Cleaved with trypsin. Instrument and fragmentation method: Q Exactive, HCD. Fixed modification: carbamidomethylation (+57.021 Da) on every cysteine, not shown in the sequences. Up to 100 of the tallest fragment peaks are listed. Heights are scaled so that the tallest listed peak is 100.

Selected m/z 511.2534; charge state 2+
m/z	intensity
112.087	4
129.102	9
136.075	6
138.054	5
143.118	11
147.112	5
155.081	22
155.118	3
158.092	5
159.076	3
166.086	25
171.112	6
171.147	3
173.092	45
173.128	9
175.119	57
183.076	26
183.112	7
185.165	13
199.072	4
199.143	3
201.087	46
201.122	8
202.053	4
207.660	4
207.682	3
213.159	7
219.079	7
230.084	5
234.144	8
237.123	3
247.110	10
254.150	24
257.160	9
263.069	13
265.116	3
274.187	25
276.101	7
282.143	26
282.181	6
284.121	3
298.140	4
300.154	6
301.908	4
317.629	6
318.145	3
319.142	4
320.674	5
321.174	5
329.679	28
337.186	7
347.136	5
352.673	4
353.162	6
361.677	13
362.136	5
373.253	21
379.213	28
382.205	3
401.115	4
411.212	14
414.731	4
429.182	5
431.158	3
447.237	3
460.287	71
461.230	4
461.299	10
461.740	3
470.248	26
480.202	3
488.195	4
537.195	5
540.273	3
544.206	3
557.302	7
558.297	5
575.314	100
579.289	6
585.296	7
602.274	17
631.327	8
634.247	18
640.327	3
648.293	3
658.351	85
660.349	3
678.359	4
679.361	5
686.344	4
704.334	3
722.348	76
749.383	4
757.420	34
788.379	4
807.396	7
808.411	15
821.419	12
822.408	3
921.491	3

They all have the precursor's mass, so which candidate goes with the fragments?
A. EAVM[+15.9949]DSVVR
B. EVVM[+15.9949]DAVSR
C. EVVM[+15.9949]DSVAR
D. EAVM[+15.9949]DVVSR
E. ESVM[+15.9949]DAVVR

EAVM[+15.9949]DSVVR, candidate A. Matched ions (b and y): 11 for A, 1 for B, 1 for C, 9 for D and 3 for E.

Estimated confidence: almost certain
Assigned peaks:
| m/z | ion |
|---|---|
| 575.31 | y5 |
| 658.35 | y6-CH4SO |
| 722.35 | y6 |
| 460.29 | y4 |
| 175.12 | y1 |
| 201.09 | b2 |
| 173.09 | a2 |
| 757.42 | y7-CH4SO |
| 379.21 | y7-CH4SO++ |
| 329.68 | y6-CH4SO++ |
| 183.08 | b2-H2O |
| 282.14 | b3-H2O |
| 274.19 | y2 |
| 373.25 | y3 |
| 411.21 | y7++ |
| 361.68 | y6++ |
| 263.07 | int. M[+15.9949]D |
| 821.42 | y7 |
| 143.12 | int. AV-CO |
| 247.11 | int. VM[+15.9949] |
| 257.16 | y2-NH3 |
| 557.30 | y5-H2O |
| 171.11 | int. AV |
| 300.15 | b3 |
| 353.16 | y6-NH3++ |
| 362.14 | int. VM[+15.9949]D |
| 429.18 | b4-H2O |
| 158.09 | y1-NH3 |
| 352.67 | y6-H2O++ |
| 112.09 | immonium R-NH3 |
| 704.33 | y6-H2O |
| 544.21 | b5-H2O |
| 171.15 | int. VV-CO |
| 199.14 | int. VV |
| 318.15 | int. AVM[+15.9949] |